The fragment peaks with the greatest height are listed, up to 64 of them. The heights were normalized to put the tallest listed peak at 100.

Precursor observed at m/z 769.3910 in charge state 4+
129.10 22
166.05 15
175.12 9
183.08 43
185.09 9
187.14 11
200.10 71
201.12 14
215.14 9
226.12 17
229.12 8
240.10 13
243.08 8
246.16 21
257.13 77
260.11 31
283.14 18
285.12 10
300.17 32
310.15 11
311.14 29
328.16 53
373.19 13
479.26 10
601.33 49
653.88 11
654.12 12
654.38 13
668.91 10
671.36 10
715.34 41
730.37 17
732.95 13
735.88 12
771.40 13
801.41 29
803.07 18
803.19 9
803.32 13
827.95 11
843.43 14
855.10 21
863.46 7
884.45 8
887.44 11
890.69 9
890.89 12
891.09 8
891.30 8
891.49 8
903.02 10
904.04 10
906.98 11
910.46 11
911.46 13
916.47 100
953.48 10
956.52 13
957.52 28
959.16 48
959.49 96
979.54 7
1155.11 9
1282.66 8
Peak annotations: 175.12 [y(1)] | 183.08 [b(2)-NH3] | 185.09 [PS internal] | 200.10 [b(2)] | 201.12 [LS internal] | 226.12 [GAP internal] | 240.10 [b(3)-NH3] | 246.16 [y(2)] | 257.13 [b(3)] | 300.17 [a(4)] | 310.15 [b(4)-H2O] | 311.14 [b(4)-NH3] | 328.16 [b(4)] | 671.36 [y(13)++] | 715.34 [y(7)] | 735.88 [y(14)++] | 771.40 [y(15)++] | 827.95 [y(16)++] | 843.43 [y(8)] | 855.10 [y(25)+++] | 863.46 [y(17)++] | 906.98 [y(18)++] | 916.47 [y(27)+++] | 956.52 [y(9)] | 959.16 [y(29)+++] | 959.49 [y(29)+++ iso1]
Assignment: AQGAPSPSAHMNLSALAEGQTVLKPEGGEAR [0.99]
Mods: none
Calculated monoisotopic mass: 3073.5251 Da
Protein match: E3 ubiquitin-protein ligase RNF19B (RNF19B, Q6ZMZ0)
Location: 701-731
Protein's organism: Homo sapiens
Observed mass: 3073.535 Da

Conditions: The material is from Homo sapiens. Proteins were proteolysed with trypsin. Precursor fragmentation: HCD.